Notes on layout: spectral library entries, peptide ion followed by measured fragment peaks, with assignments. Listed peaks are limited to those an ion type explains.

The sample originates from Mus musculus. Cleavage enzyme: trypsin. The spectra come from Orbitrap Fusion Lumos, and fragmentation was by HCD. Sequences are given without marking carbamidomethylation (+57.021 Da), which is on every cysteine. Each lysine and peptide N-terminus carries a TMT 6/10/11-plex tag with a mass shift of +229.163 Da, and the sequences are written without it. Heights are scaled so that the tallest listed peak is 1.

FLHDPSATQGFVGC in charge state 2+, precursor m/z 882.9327
• (120.081, 0.10) Imm-F
• (179.049, 0.16) y1
• (186.087, 0.03) internal QG
• (230.114, 0.04) internal TQ
• (230.170, 0.11) intact tag
• (236.070, 0.20) y2
• (287.136, 0.04) internal TQG
• (333.156, 0.04) internal QGF
• (335.139, 0.04) y3
• (349.244, 0.05) a1
• (377.239, 0.18) b1
• (462.329, 0.05) a2
• (490.265, 0.09) b7-H2O^2+
• (490.323, 0.24) b2
• (490.766, 0.11) b7-H2O^2+ M+1
• (499.270, 0.08) b7^2+
• (540.789, 0.18) b8-H2O^2+
• (542.258, 0.04) internal PSATQG
• (599.388, 0.07) a3
• (604.818, 0.04) b9-H2O^2+
• (613.823, 0.04) b9^2+
• (627.383, 0.22) b3
• (633.329, 0.03) b10-H2O^2+
• (642.334, 0.11) b10^2+
• (742.409, 1.00) b4
• (908.484, 0.04) b6-H2O
• (926.494, 0.05) b6
• (927.497, 0.06) b6 M+1
• (969.537, 0.05) a7
• (970.539, 0.05) a7 M+1
• (997.532, 0.07) b7
• (1080.569, 0.04) b8-H2O
Confidence: secure, 99%